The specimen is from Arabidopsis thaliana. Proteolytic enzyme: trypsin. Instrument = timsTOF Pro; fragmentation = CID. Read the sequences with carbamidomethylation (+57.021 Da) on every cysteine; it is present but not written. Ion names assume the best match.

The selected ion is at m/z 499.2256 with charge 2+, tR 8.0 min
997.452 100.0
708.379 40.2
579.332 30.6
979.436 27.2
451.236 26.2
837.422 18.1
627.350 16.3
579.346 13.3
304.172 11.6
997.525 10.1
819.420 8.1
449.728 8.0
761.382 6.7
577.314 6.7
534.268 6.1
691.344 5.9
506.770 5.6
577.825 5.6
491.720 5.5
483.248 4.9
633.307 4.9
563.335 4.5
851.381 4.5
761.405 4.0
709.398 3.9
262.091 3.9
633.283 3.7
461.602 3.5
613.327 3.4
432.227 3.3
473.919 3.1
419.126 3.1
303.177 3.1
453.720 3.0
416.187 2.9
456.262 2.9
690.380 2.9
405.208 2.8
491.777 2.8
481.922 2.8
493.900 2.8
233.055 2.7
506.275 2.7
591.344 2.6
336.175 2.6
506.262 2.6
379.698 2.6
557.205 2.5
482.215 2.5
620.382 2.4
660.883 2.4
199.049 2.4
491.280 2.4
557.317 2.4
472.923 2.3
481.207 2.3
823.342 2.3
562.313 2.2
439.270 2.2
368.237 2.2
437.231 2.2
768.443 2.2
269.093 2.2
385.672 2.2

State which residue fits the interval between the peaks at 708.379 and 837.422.
Measured gap 129.043 versus residue mass 129.043: a match to glutamate (E).

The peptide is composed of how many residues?
Length: 7 residues.

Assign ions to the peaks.
| m/z | ion |
|---|---|
| 262.091 | a2 |
| 419.126 | b3 |
| 451.236 | y3 |
| 579.332 | y4 |
| 691.344 | y5-NH3 |
| 708.379 | y5 |
| 823.342 | b6 |
| 837.422 | y6 |
| 997.452 | p |

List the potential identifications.
#1 CEEKFER, 0.99

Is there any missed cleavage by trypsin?
Count: 1. Location: after K4.